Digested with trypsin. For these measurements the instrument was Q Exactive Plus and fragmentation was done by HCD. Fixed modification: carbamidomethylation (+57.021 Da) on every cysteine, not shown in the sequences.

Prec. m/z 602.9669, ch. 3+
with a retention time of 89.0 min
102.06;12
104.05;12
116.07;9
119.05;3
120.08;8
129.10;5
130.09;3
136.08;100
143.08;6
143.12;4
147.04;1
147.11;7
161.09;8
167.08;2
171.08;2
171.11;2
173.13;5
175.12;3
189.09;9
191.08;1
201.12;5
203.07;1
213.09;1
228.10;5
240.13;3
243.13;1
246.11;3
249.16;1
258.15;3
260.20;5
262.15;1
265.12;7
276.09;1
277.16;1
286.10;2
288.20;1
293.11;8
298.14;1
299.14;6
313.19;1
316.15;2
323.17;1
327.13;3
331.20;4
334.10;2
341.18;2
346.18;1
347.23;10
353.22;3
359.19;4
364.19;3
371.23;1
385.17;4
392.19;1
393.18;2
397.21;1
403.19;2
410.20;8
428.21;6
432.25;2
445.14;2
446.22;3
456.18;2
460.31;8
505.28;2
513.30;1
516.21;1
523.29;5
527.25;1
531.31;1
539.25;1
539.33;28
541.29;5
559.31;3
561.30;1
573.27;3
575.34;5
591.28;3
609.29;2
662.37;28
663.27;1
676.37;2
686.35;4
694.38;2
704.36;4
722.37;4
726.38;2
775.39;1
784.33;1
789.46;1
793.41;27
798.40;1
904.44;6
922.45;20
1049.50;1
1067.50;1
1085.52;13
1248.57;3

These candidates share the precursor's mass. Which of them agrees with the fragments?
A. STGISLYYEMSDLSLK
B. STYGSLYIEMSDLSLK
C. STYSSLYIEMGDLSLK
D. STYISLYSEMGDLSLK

(A)

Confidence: very high
Explained peaks:
* 147.11 = y1 +K
* 260.20 = y2 +L
* 347.23 = y3 +S
* 460.31 = y4 +L
* 575.34 = y5 +D
* 662.37 = y6 +S
* 793.41 = y7 +M
* 397.21 = y7^2
* 922.45 = y8 +E
* 1085.52 = y9 +Y
* 189.09 = b2 +ST
* 246.11 = b3 +G
* 359.19 = b4 +I
* 446.22 = b5 +S
* 559.31 = b6 +L
* 722.37 = b7 +Y
* 129.10 = y1-H2O
* 130.09 = y1-NH3
* 904.44 = y8-H2O
* 1067.50 = y9-H2O
* 171.08 = b2-H2O
* 228.10 = b3-H2O
* 341.18 = b4-H2O
* 428.21 = b5-H2O
* 541.29 = b6-H2O
* 704.36 = b7-H2O
* 161.09 = a2
* 331.20 = a4
* 531.31 = a6
* 694.38 = a7
* 143.12 = int. GI-CO
* 171.11 = int. GI
* 173.13 = int. IS-CO
* 201.12 = int. IS
* 203.07 = int. SD
* 240.13 = int. GIS-H2O
* 249.16 = int. LY-CO
* 258.15 = int. GIS
* 265.12 = int. YE-CO
* 277.16 = int. LY
* 293.11 = int. YE
* 298.14 = int. SDL-H2O
* 299.14 = int. YY-CO
* 316.15 = int. SDL
* 327.13 = int. YY
* 334.10 = int. MSD
* 346.18 = int. SLY-H2O
* 364.19 = int. SLY
* 371.23 = int. GISL
* 403.19 = int. SDLS
* 456.18 = int. YYE
* 527.25 = int. SLYY
* 102.06 = imm. E
* 104.05 = imm. M
* 136.08 = imm. Y